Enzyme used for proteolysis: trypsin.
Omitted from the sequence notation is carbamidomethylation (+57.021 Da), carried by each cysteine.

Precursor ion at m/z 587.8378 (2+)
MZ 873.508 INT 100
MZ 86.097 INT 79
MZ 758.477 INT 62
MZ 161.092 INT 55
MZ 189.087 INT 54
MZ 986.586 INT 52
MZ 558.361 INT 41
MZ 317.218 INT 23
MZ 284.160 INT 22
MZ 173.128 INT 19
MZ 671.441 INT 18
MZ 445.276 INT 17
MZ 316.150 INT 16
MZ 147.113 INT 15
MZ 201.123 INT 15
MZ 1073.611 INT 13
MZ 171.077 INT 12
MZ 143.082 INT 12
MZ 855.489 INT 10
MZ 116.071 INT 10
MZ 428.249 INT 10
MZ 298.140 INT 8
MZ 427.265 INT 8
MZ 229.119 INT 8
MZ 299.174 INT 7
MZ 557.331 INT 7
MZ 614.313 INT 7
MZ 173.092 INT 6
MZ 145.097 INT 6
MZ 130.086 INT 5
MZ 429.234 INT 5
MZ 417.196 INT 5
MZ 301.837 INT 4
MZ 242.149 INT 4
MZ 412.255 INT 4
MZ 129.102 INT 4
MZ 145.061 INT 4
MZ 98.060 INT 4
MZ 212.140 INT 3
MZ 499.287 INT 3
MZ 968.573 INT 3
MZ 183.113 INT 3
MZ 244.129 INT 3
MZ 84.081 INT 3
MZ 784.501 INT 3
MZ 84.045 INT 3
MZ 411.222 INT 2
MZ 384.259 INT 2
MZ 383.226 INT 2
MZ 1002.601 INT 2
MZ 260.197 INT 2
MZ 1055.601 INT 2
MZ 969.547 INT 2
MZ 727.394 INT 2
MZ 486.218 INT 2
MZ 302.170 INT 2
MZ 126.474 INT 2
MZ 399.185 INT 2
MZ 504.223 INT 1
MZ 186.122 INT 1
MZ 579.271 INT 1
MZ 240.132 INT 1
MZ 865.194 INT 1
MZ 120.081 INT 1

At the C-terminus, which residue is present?
K (lysine).

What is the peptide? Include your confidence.
* TSLDSILQGIK	99%

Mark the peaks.
m/z 873.508: y8
m/z 86.097: imm L/I
m/z 758.477: y7
m/z 161.092: a2
m/z 189.087: b2
m/z 986.586: y9
m/z 558.361: y5
m/z 317.218: y3
m/z 284.160: b3-H2O
m/z 173.128: internal SL-CO
m/z 671.441: y6
m/z 445.276: y4
m/z 316.150: internal SLD
m/z 147.113: y1
m/z 201.123: internal SL
m/z 1073.611: y10
m/z 171.077: b2-H2O
m/z 855.489: y8-H2O
m/z 428.249: y4-NH3
m/z 298.140: internal SLD-H2O
m/z 427.265: y4-H2O
m/z 229.119: internal LD
m/z 299.174: internal LQG
m/z 130.086: y1-NH3
m/z 429.234: internal LDSI
m/z 417.196: b4
m/z 242.149: internal LQ
m/z 412.255: internal ILQG
m/z 129.102: y1-H2O
m/z 968.573: y9-H2O
m/z 183.113: internal SL-H2O
m/z 84.081: imm K-NH3
m/z 84.045: imm Q-NH3
m/z 260.197: y2
m/z 1055.601: y10-H2O
m/z 486.218: b5-H2O
m/z 302.170: b3
m/z 399.185: b4-H2O
m/z 504.223: b5